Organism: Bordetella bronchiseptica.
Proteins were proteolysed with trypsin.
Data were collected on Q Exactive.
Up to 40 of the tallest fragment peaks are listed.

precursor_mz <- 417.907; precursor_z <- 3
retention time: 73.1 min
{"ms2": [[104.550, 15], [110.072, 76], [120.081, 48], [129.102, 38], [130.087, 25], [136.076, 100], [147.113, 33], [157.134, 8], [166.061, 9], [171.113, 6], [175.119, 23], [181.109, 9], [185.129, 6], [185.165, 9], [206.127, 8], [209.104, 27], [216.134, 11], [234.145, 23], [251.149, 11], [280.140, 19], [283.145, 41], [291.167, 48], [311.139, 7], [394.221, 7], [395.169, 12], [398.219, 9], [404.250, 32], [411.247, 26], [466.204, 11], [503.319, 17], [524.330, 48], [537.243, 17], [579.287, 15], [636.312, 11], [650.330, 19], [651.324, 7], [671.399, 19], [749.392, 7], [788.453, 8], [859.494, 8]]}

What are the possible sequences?
IAAHADAVVIGSK
Chance of being right: 99%

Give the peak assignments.
  110.072 imm(H)
  129.102 y1-H2O
  130.087 y1-NH3
  147.113 y1
  157.134 a2
  185.129 b2
  216.134 y2-H2O
  234.145 y2
  280.140 internal AAH
  291.167 y3
  395.169 internal AHAD
  404.250 y4
  503.319 y5
  579.287 b6
  650.330 b7
  749.392 b8
  788.453 y8
  859.494 y9

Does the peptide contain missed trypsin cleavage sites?
Missed cleavages: none.